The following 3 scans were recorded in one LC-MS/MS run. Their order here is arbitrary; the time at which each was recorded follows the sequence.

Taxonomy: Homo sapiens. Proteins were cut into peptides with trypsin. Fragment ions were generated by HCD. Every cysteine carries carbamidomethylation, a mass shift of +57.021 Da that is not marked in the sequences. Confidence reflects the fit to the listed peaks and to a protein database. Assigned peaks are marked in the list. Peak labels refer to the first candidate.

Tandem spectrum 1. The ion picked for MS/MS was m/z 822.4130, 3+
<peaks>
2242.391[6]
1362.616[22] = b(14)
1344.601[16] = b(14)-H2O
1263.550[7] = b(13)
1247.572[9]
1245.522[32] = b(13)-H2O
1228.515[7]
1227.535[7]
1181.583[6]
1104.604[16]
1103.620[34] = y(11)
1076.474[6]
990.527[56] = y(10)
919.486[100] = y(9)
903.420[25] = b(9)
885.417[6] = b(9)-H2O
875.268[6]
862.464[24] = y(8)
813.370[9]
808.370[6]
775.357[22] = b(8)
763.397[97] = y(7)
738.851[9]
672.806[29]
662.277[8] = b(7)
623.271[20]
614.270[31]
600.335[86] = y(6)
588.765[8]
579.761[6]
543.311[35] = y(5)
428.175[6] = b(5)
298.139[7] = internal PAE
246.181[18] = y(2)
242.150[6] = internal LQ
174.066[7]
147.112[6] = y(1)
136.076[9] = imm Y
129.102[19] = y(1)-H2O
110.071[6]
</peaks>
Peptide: PDGSASFLQGDTSVLAGVYGPAEVK, very high
Retention time: 48.7 min

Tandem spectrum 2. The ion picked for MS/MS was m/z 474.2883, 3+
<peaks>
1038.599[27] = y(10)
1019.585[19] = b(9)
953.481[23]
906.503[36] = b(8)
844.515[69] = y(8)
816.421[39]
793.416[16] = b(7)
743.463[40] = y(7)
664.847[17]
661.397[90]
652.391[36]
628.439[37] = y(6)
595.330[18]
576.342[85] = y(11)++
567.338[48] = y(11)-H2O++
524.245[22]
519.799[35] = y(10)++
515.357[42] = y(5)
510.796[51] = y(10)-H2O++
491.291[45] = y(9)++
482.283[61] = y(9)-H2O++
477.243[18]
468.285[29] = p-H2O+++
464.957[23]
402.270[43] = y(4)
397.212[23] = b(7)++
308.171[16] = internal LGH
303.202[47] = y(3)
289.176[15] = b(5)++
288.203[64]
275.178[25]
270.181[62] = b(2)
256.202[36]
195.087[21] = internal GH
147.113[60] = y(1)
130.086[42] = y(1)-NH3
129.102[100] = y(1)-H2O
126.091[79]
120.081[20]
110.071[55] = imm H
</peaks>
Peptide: (ac)-VKLGHTDILVGVK, very high
Retention time: 39.3 min

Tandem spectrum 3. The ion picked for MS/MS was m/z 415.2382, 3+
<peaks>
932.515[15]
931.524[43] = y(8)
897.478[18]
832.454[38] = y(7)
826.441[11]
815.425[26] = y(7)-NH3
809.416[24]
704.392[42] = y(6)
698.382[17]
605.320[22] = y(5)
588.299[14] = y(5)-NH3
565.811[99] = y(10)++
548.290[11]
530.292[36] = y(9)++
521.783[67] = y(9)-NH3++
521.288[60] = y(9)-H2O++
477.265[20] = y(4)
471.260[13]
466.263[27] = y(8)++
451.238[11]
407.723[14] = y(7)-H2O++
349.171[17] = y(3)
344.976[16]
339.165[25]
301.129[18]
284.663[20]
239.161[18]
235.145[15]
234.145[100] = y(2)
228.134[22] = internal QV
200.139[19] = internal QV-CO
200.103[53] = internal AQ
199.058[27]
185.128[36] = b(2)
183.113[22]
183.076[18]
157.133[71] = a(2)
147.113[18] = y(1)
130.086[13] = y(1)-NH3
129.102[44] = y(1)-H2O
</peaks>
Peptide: LAQVQVQKDSK, very high
Retention time: 24.0 min